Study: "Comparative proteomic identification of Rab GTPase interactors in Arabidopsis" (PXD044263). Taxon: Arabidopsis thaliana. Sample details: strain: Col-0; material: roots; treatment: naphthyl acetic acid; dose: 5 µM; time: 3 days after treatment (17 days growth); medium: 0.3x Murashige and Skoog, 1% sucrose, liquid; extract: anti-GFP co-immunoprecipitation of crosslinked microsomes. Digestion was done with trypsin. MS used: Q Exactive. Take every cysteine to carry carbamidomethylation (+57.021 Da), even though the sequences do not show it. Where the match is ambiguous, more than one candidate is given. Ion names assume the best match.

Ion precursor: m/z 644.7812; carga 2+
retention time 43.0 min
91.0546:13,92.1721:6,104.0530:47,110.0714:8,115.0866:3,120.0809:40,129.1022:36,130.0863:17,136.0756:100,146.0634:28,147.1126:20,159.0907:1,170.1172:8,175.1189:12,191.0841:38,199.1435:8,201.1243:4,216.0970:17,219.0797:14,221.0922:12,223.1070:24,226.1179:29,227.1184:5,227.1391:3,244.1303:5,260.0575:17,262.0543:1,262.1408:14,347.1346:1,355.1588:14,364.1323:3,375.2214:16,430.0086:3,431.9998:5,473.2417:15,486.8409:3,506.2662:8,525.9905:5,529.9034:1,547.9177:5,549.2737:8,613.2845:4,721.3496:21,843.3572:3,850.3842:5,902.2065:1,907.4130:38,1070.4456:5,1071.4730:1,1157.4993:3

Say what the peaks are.
imm M	104.0530
y1-H2O	129.1022
y1-NH3	130.0863
imm Y	136.0756
y1	147.1126
a2	191.0841
internal SQ	216.0970
b2	219.0797
internal YG	221.0922
y2-H2O	244.1303
y2	262.1408
internal SQM	347.1346
b3-H2O	364.1323
y3	375.2214
y4	506.2662
y6	721.3496
y7	850.3842
y8	907.4130
y10	1157.4993

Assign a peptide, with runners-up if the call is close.
* MSYGESQMLDK | firm

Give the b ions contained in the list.
b2.

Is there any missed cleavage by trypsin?
No site was missed.